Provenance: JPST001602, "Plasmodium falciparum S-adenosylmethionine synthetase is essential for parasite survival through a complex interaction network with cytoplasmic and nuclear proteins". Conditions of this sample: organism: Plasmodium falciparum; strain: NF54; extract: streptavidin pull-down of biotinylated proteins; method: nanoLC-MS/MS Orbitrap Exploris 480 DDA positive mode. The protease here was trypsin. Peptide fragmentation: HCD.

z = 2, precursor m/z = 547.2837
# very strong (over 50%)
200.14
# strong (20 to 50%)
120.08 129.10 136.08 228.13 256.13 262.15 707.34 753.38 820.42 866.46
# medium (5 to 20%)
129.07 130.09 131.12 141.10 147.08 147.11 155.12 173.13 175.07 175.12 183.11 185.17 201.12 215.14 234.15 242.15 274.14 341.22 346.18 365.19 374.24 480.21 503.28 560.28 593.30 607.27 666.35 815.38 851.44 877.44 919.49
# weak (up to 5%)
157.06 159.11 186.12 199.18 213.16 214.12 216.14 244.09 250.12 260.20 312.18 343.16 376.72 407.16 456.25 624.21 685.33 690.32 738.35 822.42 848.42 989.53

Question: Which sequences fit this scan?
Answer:
- SSVINLDMSK: 99%

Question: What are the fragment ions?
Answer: 129.10 (y1-H2O+), 130.09 (y1-NH3+), 147.08 (a2+), 147.11 (y1+), 157.06 (b2-H2O+), 175.07 (b2+), 234.15 (y2+), 256.13 (b3-H2O+), 274.14 (b3+), 343.16 (int. NLD), 365.19 (y3+), 456.25 (int. INLD), 480.21 (y4+), 593.30 (y5+), 690.32 (y6-NH3+), 707.34 (y6+), 820.42 (y7+), 919.49 (y8+)
Apparently also in the isolation window: NILSYENIK (2+), giving 228.13 (b2+), 260.20 (y2+), 341.22 (b3+), 374.24 (y3+), 503.28 (y4+), 753.38 (y6+), 866.46 (y7+)